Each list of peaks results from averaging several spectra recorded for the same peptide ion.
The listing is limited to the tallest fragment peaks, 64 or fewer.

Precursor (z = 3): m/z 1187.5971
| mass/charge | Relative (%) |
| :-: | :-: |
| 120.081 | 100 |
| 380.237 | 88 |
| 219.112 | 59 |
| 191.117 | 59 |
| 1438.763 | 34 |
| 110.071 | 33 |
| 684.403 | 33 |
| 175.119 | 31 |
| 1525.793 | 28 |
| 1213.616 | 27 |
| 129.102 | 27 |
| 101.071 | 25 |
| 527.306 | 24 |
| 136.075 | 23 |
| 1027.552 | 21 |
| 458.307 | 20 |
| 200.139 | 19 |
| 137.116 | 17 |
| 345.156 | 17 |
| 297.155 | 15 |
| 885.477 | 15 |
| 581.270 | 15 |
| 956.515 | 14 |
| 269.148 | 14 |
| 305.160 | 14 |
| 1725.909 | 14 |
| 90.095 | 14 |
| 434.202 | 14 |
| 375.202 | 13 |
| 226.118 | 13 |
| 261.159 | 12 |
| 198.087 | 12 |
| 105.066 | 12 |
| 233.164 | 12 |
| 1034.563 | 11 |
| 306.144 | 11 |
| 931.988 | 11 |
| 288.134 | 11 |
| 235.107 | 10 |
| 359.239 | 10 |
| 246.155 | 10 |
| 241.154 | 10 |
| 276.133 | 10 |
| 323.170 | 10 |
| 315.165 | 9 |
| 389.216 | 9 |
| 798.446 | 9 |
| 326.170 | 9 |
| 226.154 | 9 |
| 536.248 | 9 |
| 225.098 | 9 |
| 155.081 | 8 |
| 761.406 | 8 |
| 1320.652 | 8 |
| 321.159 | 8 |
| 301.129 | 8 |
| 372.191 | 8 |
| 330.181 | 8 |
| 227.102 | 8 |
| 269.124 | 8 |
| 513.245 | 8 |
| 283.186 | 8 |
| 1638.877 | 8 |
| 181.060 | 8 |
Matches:
- AFSQFLNLANTAEQYHSISPKGEAASNPEVIAR	99%
Modified residues: none | Formula: C157H242N44O51 | Monoisotopic mass: 3559.7696 Da | Bonds covered: 20 of 32
Peak identities:
* 101.071 = imm Q
* 110.071 = imm H
* 120.081 = imm F
* 136.075 = imm Y
* 175.119 = y1
* 191.117 = a2
* 219.112 = b2
* 225.098 = internal-HS
* 226.154 = internal-PK
* 227.102 = internal-PE
* 233.164 = internal-FL-CO
* 235.107 = internal-FS
* 246.155 = y2
* 261.159 = internal-FL
* 276.133 = internal-QF
* 288.134 = b3-H2O
* 297.155 = internal-KGE-H2O
* 301.129 = internal-YH
* 306.144 = b3
* 315.165 = internal-KGE
* 326.170 = internal-PEV
* 359.239 = y3
* 375.202 = internal-FLN
* 389.216 = internal-QFL
* 434.202 = b4
* 458.307 = y4
* 581.270 = b5
* 684.403 = y6
* 798.446 = y7
* 885.477 = y8
* 931.988 = y18 2+
* 956.515 = y9
* 1027.552 = y10
* 1213.616 = y12
* 1320.652 = y25 2+
* 1438.763 = y14
* 1525.793 = y15
* 1638.877 = y16
* 1725.909 = y17

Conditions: The origin of the sample is Escherichia coli. Precursors were fragmented using HCD.